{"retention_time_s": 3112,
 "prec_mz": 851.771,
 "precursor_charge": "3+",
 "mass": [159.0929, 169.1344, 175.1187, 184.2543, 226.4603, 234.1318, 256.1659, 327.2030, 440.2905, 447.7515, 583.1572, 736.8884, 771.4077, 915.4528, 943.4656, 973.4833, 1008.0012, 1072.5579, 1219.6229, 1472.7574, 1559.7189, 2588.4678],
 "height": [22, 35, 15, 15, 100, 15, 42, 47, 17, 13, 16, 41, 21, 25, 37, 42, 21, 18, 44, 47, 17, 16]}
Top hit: ALAALVEGPDGSPGVFVSDGFGVVHR
Confidence in the match: 90%
PTMs: none; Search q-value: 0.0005; Observed mass: 2552.291 Da; Residues whose order the peaks leave open: A1-A3, G8-S12, P13-V15, S18-H25
Marked peaks: 175.1187 [y1], 973.4833 [y9], 1072.5579 [y10], 1219.6229 [y11], 1472.7574 [y14], 736.8884 [y14 2+], 943.4656 [y19 2+], 1008.0012 [y20 2+], 256.1659 [b3], 327.2030 [b4], 440.2905 [b5], 771.4077 [y15-H2O 2+]

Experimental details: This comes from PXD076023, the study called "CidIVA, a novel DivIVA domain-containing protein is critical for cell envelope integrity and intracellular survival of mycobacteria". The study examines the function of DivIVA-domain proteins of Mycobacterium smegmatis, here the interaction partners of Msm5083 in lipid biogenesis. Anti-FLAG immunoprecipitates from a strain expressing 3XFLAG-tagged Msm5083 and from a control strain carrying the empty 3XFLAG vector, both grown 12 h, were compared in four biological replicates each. Digest: trypsin. Tandem mass spectra were obtained on orbitrap by means of HCD fragmentation.